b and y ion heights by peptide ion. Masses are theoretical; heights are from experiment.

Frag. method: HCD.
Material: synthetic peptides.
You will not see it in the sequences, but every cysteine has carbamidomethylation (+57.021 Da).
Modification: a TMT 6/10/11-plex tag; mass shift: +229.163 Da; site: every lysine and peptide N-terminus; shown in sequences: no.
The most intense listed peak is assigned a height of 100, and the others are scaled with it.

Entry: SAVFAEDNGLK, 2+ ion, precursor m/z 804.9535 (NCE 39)
<pre>
388.24 (100.0) = b_2
487.31 (83.0) = b_3
376.28 (67.0) = y_1
660.42 (57.0) = y_4
317.20 (48.0) = b_1
634.38 (43.0) = b_4
546.38 (26.0) = y_3
949.48 (26.0) = b_7
705.41 (22.0) = b_5
775.45 (21.0) = y_5
1122.60 (18.0) = y_8
834.46 (15.0) = b_6
975.53 (15.0) = y_7
489.36 (12.0) = y_2
904.49 (11.0) = y_6
1120.55 (9.0) = b_9
1063.53 (8.0) = b_8
1221.67 (6.0) = y_9
1233.63 (4.0) = b_10
1292.70 (4.0) = y_10
</pre>

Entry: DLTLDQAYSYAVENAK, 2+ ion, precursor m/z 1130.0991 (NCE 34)
<pre>
787.44 (100.0) = b_5
345.20 (47.0) = b_1
559.33 (41.0) = b_3
690.40 (41.0) = y_4
986.54 (40.0) = b_7
376.28 (36.0) = y_1
561.36 (35.0) = y_3
915.50 (34.0) = b_6
1110.60 (29.0) = y_8
458.28 (27.0) = b_2
672.41 (27.0) = b_4
860.50 (26.0) = y_6
447.31 (25.0) = y_2
1273.66 (24.0) = y_9
789.47 (23.0) = y_5
1472.76 (23.0) = y_11
1149.60 (22.0) = b_8
1023.57 (16.0) = y_7
1344.70 (14.0) = y_10
1236.63 (12.0) = b_9
1470.73 (11.0) = b_11
1587.79 (9.0) = y_12
1569.80 (7.0) = b_12
1399.69 (6.0) = b_10
1700.87 (4.0) = y_13
1698.84 (3.0) = b_13
1801.92 (3.0) = y_14
1915.00 (2.0) = y_15
1883.92 (1.0) = b_15
</pre>

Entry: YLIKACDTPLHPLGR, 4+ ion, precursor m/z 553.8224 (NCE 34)
<pre>
442.28 (100.0) = y_4
661.88 (58.0) = b_7 2+
712.40 (36.0) = b_8 2+
817.47 (33.0) = b_10 2+
579.34 (22.0) = y_5
290.17 (20.0) = y_5 2+
488.83 (20.0) = b_4 2+
445.76 (15.0) = y_8 2+
524.35 (14.0) = b_5 2+
221.64 (12.0) = y_4 2+
395.24 (11.0) = y_7 2+
175.12 (10.0) = y_1
591.00 (8.0) = b_11 3+
604.37 (7.0) = b_6 2+
692.42 (7.0) = y_6
345.22 (6.0) = y_3
789.47 (6.0) = y_7
506.32 (5.0) = b_2
760.93 (5.0) = b_9 2+
232.14 (3.0) = y_2
393.23 (3.0) = b_1
346.71 (2.0) = y_6 2+
607.35 (2.0) = y_14 3+
886.00 (2.0) = b_11 2+
890.52 (2.0) = y_8
619.40 (1.0) = b_3
</pre>

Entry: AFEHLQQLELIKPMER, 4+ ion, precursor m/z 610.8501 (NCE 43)
<pre>
577.32 (100.0) = b_3
357.69 (53.0) = b_4 2+
714.38 (26.0) = b_4
448.28 (23.0) = b_2
532.25 (17.0) = y_4
175.12 (15.0) = y_1
301.21 (14.0) = b_1
679.41 (11.0) = y_9 2+
478.26 (10.0) = b_6 2+
558.34 (10.0) = y_7 2+
622.87 (9.0) = y_8 2+
414.23 (6.0) = b_5 2+
445.26 (6.0) = y_5 2+
501.80 (5.0) = y_6 2+
743.44 (5.0) = y_10 2+
889.51 (5.0) = y_5
542.29 (4.0) = b_7 2+
827.46 (4.0) = b_5
1002.60 (4.0) = y_6
1115.68 (4.0) = y_7
807.47 (3.0) = y_11 2+
1244.72 (3.0) = y_8
1357.81 (2.0) = y_9
304.16 (1.0) = y_2
663.36 (1.0) = b_9 2+
1003.60 (1.0) = b_13 2+
1070.59 (1.0) = y_15 2+
</pre>

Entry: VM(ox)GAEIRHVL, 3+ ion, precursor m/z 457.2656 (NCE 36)
<pre>
501.78 (100.0) = b_7 2+
524.33 (61.9) = y_4
533.30 (61.9) = b_3
329.24 (59.5) = b_1
570.31 (48.8) = b_8 2+
637.41 (23.8) = y_5
766.46 (22.6) = y_6
132.10 (19.0) = y_1
231.17 (19.0) = y_2
476.27 (15.5) = b_2
733.38 (15.5) = b_5
604.33 (10.7) = b_4
319.21 (9.5) = y_5 2+
368.23 (7.1) = y_3
619.85 (4.8) = b_9 2+
846.46 (4.8) = b_6
894.52 (4.8) = y_8
1002.56 (3.6) = b_7
262.67 (2.4) = y_4 2+
837.49 (2.4) = y_7
383.73 (1.2) = y_6 2+
419.25 (1.2) = y_7 2+
447.76 (1.2) = y_8 2+
</pre>

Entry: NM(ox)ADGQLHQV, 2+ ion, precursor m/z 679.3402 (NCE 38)
<pre>
862.39 (100.0) = b_6
975.48 (72.0) = b_7
383.20 (63.0) = y_3
677.31 (35.0) = b_4
556.77 (24.0) = b_8 2+
246.14 (21.0) = y_2
344.21 (17.0) = b_1
491.25 (15.0) = b_2
734.33 (14.0) = b_5
562.29 (13.0) = b_3
620.80 (13.0) = b_9 2+
681.37 (7.0) = y_6
496.29 (6.0) = y_4
1112.54 (3.0) = b_8
118.09 (2.0) = y_1
624.35 (1.0) = y_5
</pre>

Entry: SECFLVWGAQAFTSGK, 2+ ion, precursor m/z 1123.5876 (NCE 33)
<pre>
965.50 (100.0) = b_6
866.43 (91.0) = b_5
1281.68 (66.0) = y_10
1095.60 (55.0) = y_9
753.34 (48.0) = b_4
606.28 (43.0) = b_3
768.45 (27.0) = y_5
520.33 (25.0) = y_3
1380.75 (24.0) = y_11
433.30 (20.0) = y_2
446.24 (20.0) = b_2
1151.58 (19.0) = b_7
839.48 (18.0) = y_6
621.38 (17.0) = y_4
967.54 (17.0) = y_7
376.28 (14.0) = y_1
1208.60 (14.0) = b_8
1038.58 (13.0) = y_8
1407.69 (12.0) = b_10
1279.63 (8.0) = b_9
317.20 (7.0) = b_1
</pre>

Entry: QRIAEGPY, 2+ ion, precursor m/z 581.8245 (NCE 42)
<pre>
279.13 (100.0) = y_2
414.25 (39.0) = b_5 2+
442.76 (25.0) = b_6 2+
336.16 (20.0) = y_3
491.29 (19.0) = b_7 2+
884.52 (17.0) = b_6
827.49 (16.0) = b_5
358.23 (15.0) = b_1
349.73 (13.0) = b_4 2+
514.33 (8.0) = b_2
805.42 (8.0) = y_7
698.45 (6.0) = b_4
</pre>

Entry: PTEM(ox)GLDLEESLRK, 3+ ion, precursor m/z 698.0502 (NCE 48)
<pre>
376.28 (100.0) = y_1
557.31 (34.0) = b_3
428.27 (33.0) = b_2
552.33 (27.0) = y_7 2+
366.75 (23.0) = y_4 2+
431.27 (19.0) = y_5 2+
732.49 (7.0) = y_4
990.58 (7.0) = y_6
1103.66 (7.0) = y_7
761.37 (6.0) = b_5
861.54 (6.0) = y_5
323.23 (5.0) = y_3 2+
694.90 (5.0) = y_10 2+
495.79 (4.0) = y_6 2+
1218.69 (4.0) = y_8
327.22 (3.0) = b_1
532.38 (3.0) = y_2
609.85 (3.0) = y_8 2+
666.39 (3.0) = y_9 2+
1388.79 (3.0) = y_10
645.46 (2.0) = y_3
</pre>

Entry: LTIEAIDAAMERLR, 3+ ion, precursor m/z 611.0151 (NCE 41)
<pre>
423.73 (100.0) = y_7 2+
175.12 (57.0) = y_1
686.43 (54.0) = b_4
444.30 (47.0) = b_2
757.47 (36.0) = b_5
222.66 (29.0) = y_3 2+
343.25 (29.0) = b_1
557.39 (28.0) = b_3
288.20 (14.0) = y_2
985.58 (10.0) = b_7
287.18 (8.0) = y_4 2+
846.46 (8.0) = y_7
388.22 (7.0) = y_6 2+
573.31 (7.0) = y_10 2+
352.70 (5.0) = y_5 2+
744.90 (5.0) = y_13 2+
961.49 (5.0) = y_8
481.25 (4.0) = y_8 2+
704.39 (4.0) = y_5
772.42 (3.0) = b_12 2+
775.42 (3.0) = y_6
870.55 (3.0) = b_6
537.79 (2.0) = y_9 2+
637.83 (2.0) = y_11 2+
694.37 (2.0) = y_12 2+
828.96 (2.0) = b_13 2+
1056.61 (2.0) = b_8
1074.57 (1.0) = y_9
1127.65 (1.0) = b_9
1145.61 (1.0) = y_10
</pre>

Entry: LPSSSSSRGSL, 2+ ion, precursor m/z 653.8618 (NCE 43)
<pre>
343.25 (100.0) = b_1
964.47 (55.0) = y_10
132.10 (9.0) = y_1
219.13 (8.0) = y_2
867.42 (8.0) = y_9
701.40 (6.0) = b_5
516.29 (5.0) = b_8 2+
527.34 (5.0) = b_3
614.37 (5.0) = b_4
780.38 (5.0) = y_8
432.26 (4.0) = y_4
519.29 (4.0) = y_5
588.31 (4.0) = b_10 2+
606.32 (4.0) = y_6
788.44 (4.0) = b_6
693.35 (3.0) = y_7
875.47 (3.0) = b_7
440.31 (2.0) = b_2
276.16 (1.0) = y_3
544.80 (1.0) = b_9 2+
</pre>